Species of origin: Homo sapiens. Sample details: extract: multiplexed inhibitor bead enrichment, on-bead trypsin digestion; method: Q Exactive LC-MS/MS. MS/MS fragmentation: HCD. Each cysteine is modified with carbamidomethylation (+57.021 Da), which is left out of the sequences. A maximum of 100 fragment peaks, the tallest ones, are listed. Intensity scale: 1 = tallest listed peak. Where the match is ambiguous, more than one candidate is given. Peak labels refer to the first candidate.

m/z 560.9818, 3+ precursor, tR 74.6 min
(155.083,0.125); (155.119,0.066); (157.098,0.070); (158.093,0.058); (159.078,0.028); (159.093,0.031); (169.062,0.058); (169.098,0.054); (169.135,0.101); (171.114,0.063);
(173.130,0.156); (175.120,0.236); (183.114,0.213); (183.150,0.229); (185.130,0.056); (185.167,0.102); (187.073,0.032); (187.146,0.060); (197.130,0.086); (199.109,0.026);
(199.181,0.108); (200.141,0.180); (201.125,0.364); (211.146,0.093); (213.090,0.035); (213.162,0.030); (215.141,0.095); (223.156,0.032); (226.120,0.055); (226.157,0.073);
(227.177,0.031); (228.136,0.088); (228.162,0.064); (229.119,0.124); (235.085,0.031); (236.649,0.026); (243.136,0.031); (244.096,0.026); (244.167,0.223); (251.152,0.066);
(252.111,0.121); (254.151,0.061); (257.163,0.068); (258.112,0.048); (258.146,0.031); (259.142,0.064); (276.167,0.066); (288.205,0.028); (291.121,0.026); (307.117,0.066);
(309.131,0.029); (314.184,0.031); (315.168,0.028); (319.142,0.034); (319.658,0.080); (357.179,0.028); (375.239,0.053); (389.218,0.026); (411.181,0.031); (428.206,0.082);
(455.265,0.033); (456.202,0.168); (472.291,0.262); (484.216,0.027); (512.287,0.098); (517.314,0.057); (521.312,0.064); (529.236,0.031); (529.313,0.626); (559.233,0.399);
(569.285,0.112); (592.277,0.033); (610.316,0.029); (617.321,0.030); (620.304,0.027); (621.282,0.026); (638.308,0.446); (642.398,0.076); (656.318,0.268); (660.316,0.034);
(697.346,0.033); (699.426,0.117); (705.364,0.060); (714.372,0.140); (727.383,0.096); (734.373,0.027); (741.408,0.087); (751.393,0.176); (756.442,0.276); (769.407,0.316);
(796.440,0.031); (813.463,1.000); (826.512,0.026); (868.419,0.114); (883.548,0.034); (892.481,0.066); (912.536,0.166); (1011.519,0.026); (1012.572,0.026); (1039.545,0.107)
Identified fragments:
ion	m/z
int(GP)	155.083
int(VG)	157.098
y1-NH3	158.093
int(PV-CO)	169.135
int(GL)	171.114
int(LS-CO)	173.130
y1	175.120
int(LS-H2O)	183.114
int(LV-CO)	185.167
int(PV)	197.130
int(LS)	201.125
int(LV)	213.162
y4-NH3 2+	228.136
b2-NH3	235.085
y4 2+	236.649
b2	252.111
int(GPV)	254.151
y2-NH3	259.142
y2	276.167
b3-H2O	291.121
b3	309.131
int(NGF)	319.142
b6-H2O 2+	319.658
y3	375.239
a4	428.206
y4-NH3	455.265
b4	456.202
y4	472.291
y5-NH3	512.287
y5	529.313
b5	569.285
b6-H2O	638.308
y6	642.398
b6	656.318
y7	699.426
a7	741.408
b7-H2O	751.393
y8	756.442
b7	769.407
y9-NH3	796.440
y9	813.463
y10	912.536
b11	1039.545
ID: HNGFLSLVGGGLGPVTR
Chance of being right: 0.99
Modified residues: none
Molecular formula: C75H121N23O21
Theoretical neutral mass: 1679.9107 Da
Error: +7.6 ppm
Matched intensity: 65%
Bonds covered: 15 of 16
Protein: Chondroitin sulfate proteoglycan 4 (CSPG4, Q6UVK1)
Residues: 1877-1893
Protein's organism: Homo sapiens